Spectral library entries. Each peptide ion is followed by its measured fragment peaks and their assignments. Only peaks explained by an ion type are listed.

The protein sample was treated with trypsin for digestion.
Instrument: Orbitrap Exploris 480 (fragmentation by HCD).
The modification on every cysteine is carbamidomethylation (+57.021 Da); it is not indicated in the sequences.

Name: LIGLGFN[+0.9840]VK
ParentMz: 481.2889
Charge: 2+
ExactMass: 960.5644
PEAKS
120.081 287 <immonium F>
129.102 268 <y1-H2O>
130.087 102 <y1-NH3>
147.113 258 <y1>
199.180 1000 <a2>
227.176 190 <b2>
246.181 191 <y2>
284.197 105 <b3>
318.182 184 <int(LGF)>
320.123 137 <int(GFN[+0.9840])>
565.296 176 <y5>
735.403 809 <y7>
848.493 140 <y8>
P(correct): 0.95

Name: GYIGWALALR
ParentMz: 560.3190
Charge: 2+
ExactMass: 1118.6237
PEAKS
136.076 369 <immonium Y>
143.118 86 <int(IG-CO)>
157.134 34 <int(AL-CO)>
159.092 120 <immonium W>
171.113 60 <int(IG)>
175.119 211 <y1>
185.129 43 <int(AL)>
193.097 461 <a2>
221.092 222 <b2>
271.177 37 <y2-NH3>
288.204 48 <y2>
315.142 58 <int(GWA)>
334.174 36 <b3>
342.216 46 <y3-NH3>
356.712 35 <y6-NH3^2>
359.239 79 <y3>
472.324 147 <y4>
543.362 307 <y5>
729.441 238 <y6>
786.462 1000 <y7>
899.545 211 <y8>
P(correct): 0.98

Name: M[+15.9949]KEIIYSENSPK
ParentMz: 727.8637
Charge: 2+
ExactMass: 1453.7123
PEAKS
129.102 749 <y1-H2O>
147.113 195 <y1>
212.140 615 <b2-CH4SO>
244.165 500 <y2>
276.138 776 <b2>
331.199 209 <y3>
341.183 222 <b3-CH4SO>
387.167 157 <b3-H2O>
405.180 738 <b3>
445.243 221 <y4>
518.266 328 <b4>
613.333 771 <b5-H2O>
631.344 146 <b5>
661.315 424 <y6>
695.867 189 <p-CH4SO^2>
824.378 1000 <y7>
937.462 972 <y8>
1050.547 879 <y9>
1179.588 915 <y10>
P(correct): 0.99

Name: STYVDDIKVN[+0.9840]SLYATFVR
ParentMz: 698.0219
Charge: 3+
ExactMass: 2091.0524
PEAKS
120.081 90 <immonium F>
136.076 1000 <immonium Y>
161.092 160 <a2>
171.076 63 <b2-H2O>
173.128 117 <int(SL-CO)>
175.119 115 <y1>
189.087 138 <b2>
201.123 115 <int(SL)>
235.144 166 <int(YV-CO)>
263.140 64 <int(YV)>
330.129 124 <int(VDD)>
334.139 178 <b3-H2O>
493.191 87 <int(YVDD)>
522.305 94 <y4>
593.340 145 <y5>
649.857 90 <y11^2>
756.404 171 <y6>
821.426 76 <y14^2>
821.932 88 <y14^2 isotope>
869.486 59 <y7>
870.968 64 <y15^2>
956.521 188 <y8>
1071.547 450 <y9>
1170.616 338 <y10>
1298.708 116 <y11>
P(correct): 0.99